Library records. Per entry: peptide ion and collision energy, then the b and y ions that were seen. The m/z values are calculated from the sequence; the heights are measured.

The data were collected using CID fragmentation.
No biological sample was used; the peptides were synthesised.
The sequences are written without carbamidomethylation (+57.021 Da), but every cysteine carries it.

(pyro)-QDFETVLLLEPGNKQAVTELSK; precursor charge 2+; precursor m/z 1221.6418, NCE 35
374.1347,30 <b3>
476.2715,10 <y4>
503.1772,20 <b4>
577.3192,50 <y5>
604.2249,70 <b5>
636.3513,30 <y12²⁺>
676.3876,20 <y6>
703.2933,230 <b6>
747.4247,30 <y7>
813.9567,40 <y15²⁺>
816.3774,400 <b7>
870.4987,60 <y16²⁺>
875.4833,30 <y8>
883.9516,40 <b16²⁺>
920.0330,30 <y17²⁺>
929.4615,200 <b8>
970.5568,40 <y18²⁺>
984.0096,10 <b18²⁺>
1003.5782,30 <y9>
1042.5455,60 <b9>
1108.6123,100 <y20²⁺>
1117.6212,30 <y10>
1171.5881,20 <b10>
1174.6426,40 <y11>
1271.6954,999 <y12>
1400.7380,360 <y13>
1513.8220,260 <y14>
1626.9061,140 <y15>
1695.8589,20 <b15>
1739.9902,90 <y16>
1766.8960,20 <b16>
1865.9644,30 <b17>

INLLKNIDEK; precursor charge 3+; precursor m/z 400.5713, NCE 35
147.1128,50 <y1>
228.1343,120 <b2>
252.6368,30 <y4²⁺>
276.1554,220 <y2>
291.7023,120 <b5²⁺>
309.6583,30 <y5²⁺>
341.2183,40 <b3>
348.7238,30 <b6²⁺>
373.7058,200 <y6²⁺>
391.1823,789 <y3>
405.2658,20 <b7²⁺>
430.2478,120 <y7²⁺>
454.3024,20 <b4>
462.7793,170 <b8²⁺>
486.7899,170 <y8²⁺>
504.2664,60 <y4>
527.3006,20 <b9²⁺>
543.8113,999 <y9²⁺>
582.3973,40 <b5>
618.3093,120 <y5>
696.4403,50 <b6>

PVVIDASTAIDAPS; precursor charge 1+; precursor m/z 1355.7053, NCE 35
524.3079,60 <b5>
595.3450,40 <b6>
674.3356,20 <y7>
682.3770,40 <b7>
783.4247,30 <b8>
854.4618,190 <b9>
947.4316,10 <y10>
967.5459,260 <b10>
1082.5729,370 <b11>
1153.6100,999 <b12>
1250.6627,60 <b13>

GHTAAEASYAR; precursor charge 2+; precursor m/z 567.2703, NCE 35
175.1190,38 <y1>
195.0876,480 <b2>
246.1561,38 <y2>
296.1353,230 <b3>
348.6692,115 <y6²⁺>
367.1725,96 <b4>
409.2194,96 <y3>
438.2096,192 <b5>
444.6960,38 <b9²⁺>
470.2302,38 <y9²⁺>
480.2145,38 <b10²⁺>
496.2514,211 <y4>
538.7596,38 <y10²⁺>
638.2892,96 <b7>
696.3311,327 <y6>
725.3213,115 <b8>
767.3682,442 <y7>
838.4053,941 <y8>
888.3846,19 <b9>
939.4531,999 <y9>
959.4218,58 <b10>

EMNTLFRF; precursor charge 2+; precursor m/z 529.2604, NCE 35
166.0863,60 <y1>
261.0904,48 <b2>
291.6736,48 <y4²⁺>
322.1874,626 <y2>
342.1974,48 <y5²⁺>
375.1333,24 <b3>
399.2189,84 <y6²⁺>
446.7209,120 <b7²⁺>
464.7391,84 <y7²⁺>
469.2558,999 <y3>
476.1810,84 <b4>
582.3398,325 <y4>
589.2650,96 <b5>
683.3875,96 <y5>
736.3334,48 <b6>
797.4304,217 <y6>
892.4346,60 <b7>
928.4709,24 <y7>

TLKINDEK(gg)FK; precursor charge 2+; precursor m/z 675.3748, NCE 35
215.1390,10 <b2>
294.1812,30 <y2>
343.2340,40 <b3>
390.6980,10 <y5²⁺>
456.3181,190 <b4>
536.3191,70 <y3>
568.3090,999 <y8²⁺>
570.3610,40 <b5>
624.8510,70 <y9²⁺>
665.3617,240 <y4>
685.3879,130 <b6>
780.3887,90 <y5>
814.4305,20 <b7>
894.4316,450 <y6>
1007.5156,460 <y7>
1056.5684,40 <b8>
1135.6106,100 <y8>
1203.6368,50 <b9>

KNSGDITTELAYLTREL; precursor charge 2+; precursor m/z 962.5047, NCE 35
387.1987,25 <b4>
409.2061,13 <b8²⁺>
417.2456,89 <y3>
489.7846,25 <y8²⁺>
502.2256,291 <b5>
518.2933,329 <y4>
530.2695,25 <b10²⁺>
554.3058,278 <y9²⁺>
615.3097,177 <b6>
631.3774,493 <y5>
647.3197,38 <b12²⁺>
655.3535,25 <y11²⁺>
703.8618,51 <b13²⁺>
711.8956,25 <y12²⁺>
716.3574,139 <b7>
769.4091,25 <y13²⁺>
794.4407,619 <y6>
797.9198,38 <y14²⁺>
817.4050,126 <b8>
832.4361,417 <b15²⁺>
841.4358,89 <y15²⁺>
865.4778,670 <y7>
896.9574,936 <b16²⁺>
898.4573,190 <y16²⁺>
946.4476,164 <b9>
978.5618,582 <y8>
1059.5317,177 <b10>
1107.6045,367 <y9>
1130.5688,228 <b11>
1208.6521,569 <y10>
1293.6321,215 <b12>
1309.6998,999 <y11>
1406.7162,152 <b13>
1422.7838,708 <y12>
1507.7639,51 <b14>
1537.8108,76 <y13>
1594.8323,139 <y14>
1663.8650,38 <b15>
1681.8643,316 <y15>
1795.9072,228 <y16>

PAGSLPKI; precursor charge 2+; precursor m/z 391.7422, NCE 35
132.1019,170 <y1>
169.0972,360 <b2>
226.1186,789 <b3>
260.1969,80 <y2>
279.1865,20 <y5²⁺>
313.1506,80 <b4>
326.1949,430 <b7²⁺>
343.2158,40 <y7²⁺>
357.2496,420 <y3>
426.2347,420 <b5>
470.3337,80 <y4>
523.2875,330 <b6>
557.3657,140 <y5>
614.3872,999 <y6>
651.3824,430 <b7>
685.4243,500 <y7>

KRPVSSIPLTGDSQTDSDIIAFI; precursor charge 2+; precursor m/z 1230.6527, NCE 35
481.3245,20 <b4>
568.3566,20 <b5>
576.3755,20 <y5>
655.3886,20 <b6>
768.4727,380 <b7>
778.4345,20 <y7>
784.4255,10 <b15²⁺>
841.9390,90 <b16²⁺>
865.5254,20 <b8>
885.4550,30 <b17²⁺>
942.9685,130 <b18²⁺>
978.6095,140 <b9>
994.5092,20 <y9>
999.5106,280 <b19²⁺>
1056.0526,669 <b20²⁺>
1079.6571,80 <b10>
1091.5712,799 <b21²⁺>
1122.5677,10 <y10>
1136.6786,50 <b11>
1165.1053,999 <b22²⁺>
1166.6052,230 <y22²⁺>
1209.5997,100 <y11>
1251.7056,430 <b12>
1338.7375,10 <b13>
1381.6482,20 <y13>
1466.7961,60 <b14>
1482.6958,20 <y14>
1567.8439,20 <b15>
1682.8708,300 <b16>
1692.8326,260 <y16>
1805.9167,20 <y17>
1884.9298,90 <b18>
1998.0138,20 <b19>

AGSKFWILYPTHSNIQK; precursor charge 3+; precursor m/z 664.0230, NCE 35
216.0979,33 <b3>
246.1343,22 <b5²⁺>
275.1714,11 <y2>
295.1689,11 <y5²⁺>
339.1739,22 <b6²⁺>
344.1928,33 <b4>
363.6983,99 <y6²⁺>
388.2554,55 <y3>
395.7159,33 <b7²⁺>
414.2221,66 <y7²⁺>
452.2580,55 <b8²⁺>
462.7485,626 <y8²⁺>
491.2613,88 <b5>
502.2984,44 <y4>
533.7897,121 <b9²⁺>
544.2802,318 <y9²⁺>
582.3160,77 <b10²⁺>
589.3304,230 <y5>
600.8222,110 <y10²⁺>
632.8398,252 <b11²⁺>
657.3643,241 <y11²⁺>
677.3406,66 <b6>
701.3693,121 <b12²⁺>
726.3893,230 <y6>
744.8853,22 <b13²⁺>
750.4039,187 <y12²⁺>
790.4246,329 <b7>
801.9068,77 <b14²⁺>
823.9381,220 <y13²⁺>
827.4370,176 <y7>
858.4489,198 <b15²⁺>
887.9856,88 <y14²⁺>
903.5087,626 <b8>
922.4781,241 <b16²⁺>
924.4897,999 <y8>
931.5016,88 <y15²⁺>
1066.5720,417 <b9>
1087.5531,110 <y9>
1163.6248,22 <b10>
1200.6372,33 <y10>
1264.6725,33 <b11>

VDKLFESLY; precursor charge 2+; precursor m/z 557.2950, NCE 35
182.0812,380 <y1>
215.1026,60 <b2>
295.1652,110 <y2>
343.1976,90 <b3>
382.1973,180 <y3>
456.2816,170 <b4>
466.7580,240 <b8²⁺>
511.2399,330 <y4>
603.3501,430 <b5>
658.3083,180 <y5>
732.3926,450 <b6>
771.3923,90 <y6>
819.4247,150 <b7>
899.4873,170 <y7>
932.5088,999 <b8>
1014.5142,60 <y8>